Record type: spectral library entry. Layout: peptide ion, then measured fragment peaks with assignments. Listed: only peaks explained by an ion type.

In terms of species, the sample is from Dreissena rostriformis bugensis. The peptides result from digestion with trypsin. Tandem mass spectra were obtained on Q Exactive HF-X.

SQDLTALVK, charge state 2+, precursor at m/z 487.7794
129.102(100) y1-H2O
130.086(27) y1-NH3
147.112(50) y1
199.071(16) b2-NH3
216.098(68) b2
246.181(39) y2
314.099(16) b3-NH3
331.124(19) b3
359.262(21) y3
430.302(26) y4
531.349(34) y5
644.434(21) y6
759.463(65) y7
870.487(20) y8-NH3
How sure: confident

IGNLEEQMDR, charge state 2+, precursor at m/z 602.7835
101.071(74) immonium Q
104.052(17) immonium M
171.113(32) b2
175.119(81) y1
285.155(71) b3
549.243(35) y4
678.286(64) y5
807.328(100) y6
920.413(34) y7
1034.453(20) y8
1074.449(27) y9-NH3
1091.473(84) y9
How sure: confident